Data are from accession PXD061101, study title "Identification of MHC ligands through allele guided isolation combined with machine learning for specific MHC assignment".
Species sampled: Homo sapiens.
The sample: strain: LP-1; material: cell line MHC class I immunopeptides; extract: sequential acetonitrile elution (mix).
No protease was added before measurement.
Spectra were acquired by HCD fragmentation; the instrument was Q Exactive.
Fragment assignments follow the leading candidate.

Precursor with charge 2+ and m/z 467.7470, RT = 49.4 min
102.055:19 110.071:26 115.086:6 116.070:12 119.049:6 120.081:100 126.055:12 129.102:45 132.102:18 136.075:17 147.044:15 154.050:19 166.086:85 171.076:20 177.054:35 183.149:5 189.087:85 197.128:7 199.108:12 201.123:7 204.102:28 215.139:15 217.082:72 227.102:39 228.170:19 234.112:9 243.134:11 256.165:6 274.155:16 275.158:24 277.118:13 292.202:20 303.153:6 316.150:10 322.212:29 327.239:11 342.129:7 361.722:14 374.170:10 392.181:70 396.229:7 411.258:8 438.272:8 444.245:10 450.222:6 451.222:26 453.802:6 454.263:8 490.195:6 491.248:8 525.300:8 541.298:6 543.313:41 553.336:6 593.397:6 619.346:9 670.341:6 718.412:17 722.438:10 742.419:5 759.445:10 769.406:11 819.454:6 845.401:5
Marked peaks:
  166.086 y1 +F
  392.181 y3 +PE
  491.248 y4 +V
  619.346 y5 +K
  718.412 y6 +V
  217.082 b2 +SE
  316.150 b3 +V
  444.245 b4 +K
  543.313 b5 +V
  769.406 b7 +PE
  277.118 y2-18
  374.170 y3-18
  525.300 b5-18
  189.087 a2
  197.128 internal VP
  199.108 internal PE-28
  227.102 internal PE
  228.170 internal VK
  327.239 internal VKV
  454.263 internal KVPE
  102.055 imm(E)
  120.081 imm(F)
Candidate: SEVKVPEF
Conf.: confident
Modified residues: none
Chemical formula: C43H67N9O14
Monoisotopic mass: 933.4807 Da
Matched intensity: 54%
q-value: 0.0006
Source protein: Nonsense-mediated mRNA decay factor SMG7 (SMG7, Q92540)
Residues: 862-869
Protein's organism: Homo sapiens
Neutral mass: 933.479 Da
Order not shown by the fragments: S1-E2, P6-E7